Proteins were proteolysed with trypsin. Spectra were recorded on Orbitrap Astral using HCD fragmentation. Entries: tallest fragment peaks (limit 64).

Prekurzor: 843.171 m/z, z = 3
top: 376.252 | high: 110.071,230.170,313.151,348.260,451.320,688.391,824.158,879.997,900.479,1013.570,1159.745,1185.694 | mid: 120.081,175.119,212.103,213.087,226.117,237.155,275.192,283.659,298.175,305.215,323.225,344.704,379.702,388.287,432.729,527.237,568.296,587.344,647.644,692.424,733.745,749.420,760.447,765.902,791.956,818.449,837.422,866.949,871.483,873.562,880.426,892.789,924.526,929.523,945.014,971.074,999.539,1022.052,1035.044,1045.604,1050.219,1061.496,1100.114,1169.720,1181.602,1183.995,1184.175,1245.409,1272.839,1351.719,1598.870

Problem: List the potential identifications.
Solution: [+304.2071]-APNTPDILEIEFK[+304.2071]K[+304.2071], confident

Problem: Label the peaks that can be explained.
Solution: F immonium 120.08; cleaved tag 305.22; int PNT 313.15; a1+ 348.26; b1+ 376.25; y1+ 451.32; int PDILE 568.30; b3+ 587.34; b4+ 688.39; y6-H2O++ 692.42; b6+ 900.48; y11++ 971.07; b7+ 1013.57; y4+ 1159.75; y5+ 1272.84; b10-NH3+ 1351.72

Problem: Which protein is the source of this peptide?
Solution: Argininosuccinate synthase (ASS1, P00966), residues 216 to 229.